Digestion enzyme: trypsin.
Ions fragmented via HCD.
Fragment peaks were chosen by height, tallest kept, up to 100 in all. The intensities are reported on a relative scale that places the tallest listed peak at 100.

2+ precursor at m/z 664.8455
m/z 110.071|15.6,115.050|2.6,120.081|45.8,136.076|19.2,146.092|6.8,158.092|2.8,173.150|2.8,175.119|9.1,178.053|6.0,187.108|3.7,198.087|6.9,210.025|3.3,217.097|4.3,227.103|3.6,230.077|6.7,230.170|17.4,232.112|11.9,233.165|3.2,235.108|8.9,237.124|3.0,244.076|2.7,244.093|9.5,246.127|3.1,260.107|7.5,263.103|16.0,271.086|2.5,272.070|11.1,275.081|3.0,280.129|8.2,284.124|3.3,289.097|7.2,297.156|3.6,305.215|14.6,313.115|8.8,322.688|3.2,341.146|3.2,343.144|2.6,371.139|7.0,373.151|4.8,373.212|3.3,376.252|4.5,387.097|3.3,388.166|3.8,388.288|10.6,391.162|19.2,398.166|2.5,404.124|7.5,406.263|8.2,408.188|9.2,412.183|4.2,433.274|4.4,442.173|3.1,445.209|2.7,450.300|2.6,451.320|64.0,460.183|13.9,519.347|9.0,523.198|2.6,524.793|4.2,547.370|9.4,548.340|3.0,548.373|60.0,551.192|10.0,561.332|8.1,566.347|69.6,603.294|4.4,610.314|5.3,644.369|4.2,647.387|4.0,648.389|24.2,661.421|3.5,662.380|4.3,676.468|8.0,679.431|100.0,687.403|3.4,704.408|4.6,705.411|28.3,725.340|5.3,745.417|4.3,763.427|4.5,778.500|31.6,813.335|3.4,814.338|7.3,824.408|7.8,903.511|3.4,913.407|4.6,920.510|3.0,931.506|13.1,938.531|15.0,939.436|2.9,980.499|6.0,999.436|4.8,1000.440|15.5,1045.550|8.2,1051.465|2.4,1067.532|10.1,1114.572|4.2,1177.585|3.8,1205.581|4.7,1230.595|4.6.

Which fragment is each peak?
y1 +K[+304.2071] at 451.320, y2 +D at 566.347, y3 +L at 679.431, y4 +V at 778.500, y5 +C[+57.0215] at 938.531, b2 +FD at 263.103, b3 +Q at 391.162, b4 +C[+57.0215] at 551.192, y2-H2O at 548.340, y3-H2O at 661.421, y6-H2O++ at 524.793, b3-H2O at 373.151, a2 at 235.108, a4 at 523.198, int(QC[+57.0215]V) at 388.166, int(DQC[+57.0215]) at 404.124, F immonium at 120.081, cleaved tag at 305.215

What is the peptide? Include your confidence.
FDQC[+57.0215]VLDK[+304.2071] - 99%

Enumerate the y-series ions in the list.
y1, y2, y3, y4 and y5.